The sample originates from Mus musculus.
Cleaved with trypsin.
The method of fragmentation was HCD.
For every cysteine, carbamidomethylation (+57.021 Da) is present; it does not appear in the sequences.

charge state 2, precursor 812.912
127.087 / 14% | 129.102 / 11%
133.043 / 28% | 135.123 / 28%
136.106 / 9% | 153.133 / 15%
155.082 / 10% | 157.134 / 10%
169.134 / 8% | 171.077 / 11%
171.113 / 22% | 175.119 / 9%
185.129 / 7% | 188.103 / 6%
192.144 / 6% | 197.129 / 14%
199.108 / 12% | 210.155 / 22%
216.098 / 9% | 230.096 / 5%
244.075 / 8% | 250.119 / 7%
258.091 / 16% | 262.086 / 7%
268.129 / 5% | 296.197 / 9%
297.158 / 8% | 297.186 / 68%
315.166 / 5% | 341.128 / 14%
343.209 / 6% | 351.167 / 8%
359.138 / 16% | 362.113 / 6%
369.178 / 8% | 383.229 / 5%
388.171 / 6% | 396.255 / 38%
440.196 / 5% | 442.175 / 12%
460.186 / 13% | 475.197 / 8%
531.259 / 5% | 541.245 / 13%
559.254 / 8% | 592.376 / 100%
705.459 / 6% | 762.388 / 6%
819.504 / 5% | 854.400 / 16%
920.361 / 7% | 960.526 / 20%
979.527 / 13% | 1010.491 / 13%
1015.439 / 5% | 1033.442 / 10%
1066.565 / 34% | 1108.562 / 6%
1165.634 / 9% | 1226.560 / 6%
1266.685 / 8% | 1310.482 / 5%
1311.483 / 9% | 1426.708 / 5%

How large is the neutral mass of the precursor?
The value is 1623.809 Da, the product of (m/z − 1.00728) and 2.

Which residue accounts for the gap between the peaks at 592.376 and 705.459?
Between the peaks lies a gap of 113.083, matching leucine or isoleucine (L/I), for which the residue mass is 113.084.

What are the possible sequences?
TPCTVSCNIPVVSGK(+6), confident, 99%

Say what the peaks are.
y6	592.38
y3	297.19
y4	396.26
y10	1066.57
immonium C(cam)	133.04
y1-H2O	135.12
a2	171.11
y2	210.16
b3	359.14
PC internal	258.09
y1	153.13
b3-H2O	341.13
PV internal	197.13
b5-H2O	541.25
y9	979.53
b4	460.19
b4-H2O	442.18
b2	199.11
b9	1033.44
y1-NH3	136.11
y11	1165.63
PVV internal	296.20
b5	559.25
y12	1266.69
PV-CO internal	169.13
CT-H2O internal	244.08
SCNI internal	475.20
b8	920.36
CT internal	262.09
SCN internal	362.11
y14(2+)	762.39
y7	705.46
y2-H2O	192.14
PVVS internal	383.23
b9-H2O	1015.44
a5	531.26
y13	1426.71
y8	819.50
PC-CO internal	230.10